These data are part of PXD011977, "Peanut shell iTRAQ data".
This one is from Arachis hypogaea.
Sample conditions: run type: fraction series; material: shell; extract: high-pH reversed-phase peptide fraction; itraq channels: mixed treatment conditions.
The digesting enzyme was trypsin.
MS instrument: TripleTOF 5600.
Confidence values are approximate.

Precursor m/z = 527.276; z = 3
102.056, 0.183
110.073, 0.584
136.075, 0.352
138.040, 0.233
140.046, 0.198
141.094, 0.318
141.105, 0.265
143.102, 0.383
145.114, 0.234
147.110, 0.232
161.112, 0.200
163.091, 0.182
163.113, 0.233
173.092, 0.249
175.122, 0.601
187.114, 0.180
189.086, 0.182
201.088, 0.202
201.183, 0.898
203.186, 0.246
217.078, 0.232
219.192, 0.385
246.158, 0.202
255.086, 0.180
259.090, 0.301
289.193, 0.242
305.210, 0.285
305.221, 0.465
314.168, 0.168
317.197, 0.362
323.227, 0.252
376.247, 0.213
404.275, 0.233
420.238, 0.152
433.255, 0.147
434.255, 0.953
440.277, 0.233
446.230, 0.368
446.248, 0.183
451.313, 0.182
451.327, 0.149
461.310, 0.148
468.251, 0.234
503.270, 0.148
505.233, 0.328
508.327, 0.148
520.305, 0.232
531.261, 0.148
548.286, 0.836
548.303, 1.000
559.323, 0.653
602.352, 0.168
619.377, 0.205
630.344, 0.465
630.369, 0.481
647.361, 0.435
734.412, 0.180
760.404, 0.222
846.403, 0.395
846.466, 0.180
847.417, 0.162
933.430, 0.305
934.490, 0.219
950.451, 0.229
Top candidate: (itraq8)-ENVSSEALEAAR
Match confidence: firm
Mods: an iTRAQ 8-plex tag on the N-terminus
Theoretical neutral mass: 1578.8156 Da
Explained intensity: 34%
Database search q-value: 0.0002
Stretches of unproven order: S5-E6
Ions assigned:
102.056, 0.183 imm E
110.073, 0.584 unknown
136.075, 0.352 unknown
138.040, 0.233 unknown
140.046, 0.198 unknown
141.094, 0.318 unknown
141.105, 0.265 unknown
143.102, 0.383 unknown
145.114, 0.234 unknown
147.110, 0.232 unknown
161.112, 0.200 unknown
163.091, 0.182 unknown
163.113, 0.233 unknown
173.092, 0.249 unknown
175.122, 0.601 y1+
187.114, 0.180 unknown
189.086, 0.182 unknown
201.088, 0.202 unknown
201.183, 0.898 unknown
203.186, 0.246 unknown
217.078, 0.232 unknown
219.192, 0.385 unknown
246.158, 0.202 y2+
255.086, 0.180 unknown
259.090, 0.301 unknown
289.193, 0.242 unknown
305.210, 0.285 unknown
305.221, 0.465 unknown
314.168, 0.168 unknown
317.197, 0.362 y3+
323.227, 0.252 unknown
376.247, 0.213 unknown
404.275, 0.233 unknown
420.238, 0.152 unknown
433.255, 0.147 unknown
434.255, 0.953 b1+
440.277, 0.233 unknown
446.230, 0.368 y4+
446.248, 0.183 unknown
451.313, 0.182 unknown
451.327, 0.149 unknown
461.310, 0.148 unknown
468.251, 0.234 unknown
503.270, 0.148 unknown
505.233, 0.328 unknown
508.327, 0.148 unknown
520.305, 0.232 a2+
531.261, 0.148 unknown
548.286, 0.836 unknown
548.303, 1.000 b2+
559.323, 0.653 y5+
602.352, 0.168 unknown
619.377, 0.205 a3+
630.344, 0.465 b3-NH3+
630.369, 0.481 y6+
647.361, 0.435 b3+
734.412, 0.180 b4+
760.404, 0.222 unknown
846.403, 0.395 unknown
846.466, 0.180 unknown
847.417, 0.162 unknown
933.430, 0.305 b6-NH3+
934.490, 0.219 unknown
950.451, 0.229 unknown